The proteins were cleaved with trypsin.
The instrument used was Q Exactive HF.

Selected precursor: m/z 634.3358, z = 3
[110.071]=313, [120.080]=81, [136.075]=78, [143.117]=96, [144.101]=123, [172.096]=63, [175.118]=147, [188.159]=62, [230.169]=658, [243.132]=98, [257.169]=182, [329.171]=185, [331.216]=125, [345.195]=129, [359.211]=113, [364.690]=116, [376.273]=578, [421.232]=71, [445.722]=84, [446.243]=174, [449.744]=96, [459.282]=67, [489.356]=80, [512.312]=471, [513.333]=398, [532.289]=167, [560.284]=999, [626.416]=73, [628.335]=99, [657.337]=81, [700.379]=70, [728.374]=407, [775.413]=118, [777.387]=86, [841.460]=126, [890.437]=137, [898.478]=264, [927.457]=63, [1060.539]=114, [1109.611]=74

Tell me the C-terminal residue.
Residue: lysine (K).

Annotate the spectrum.
y1 376.273
y2 513.333
y2++ 257.169
y3 626.416
y4 775.413
y5 890.437
y5++ 445.722
y7 1060.539
b1 359.211
b2 446.243
b3 560.284
b4 657.337
b5 728.374
b6 841.460
b7 898.478
a1 331.216
a3 532.289
a5 700.379
precursor-H2O+++ 628.335
imm H 110.071
intact tag 230.169

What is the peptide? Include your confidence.
1) [+229.1629]-ESNPALGIDC[+45.9877]LHK[+229.1629] (0.99)

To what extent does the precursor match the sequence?
The m/z should be 634.3390 in theory, so the error is -5.1 ppm.

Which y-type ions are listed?
y1, y2, y3, y4, y5 and y7.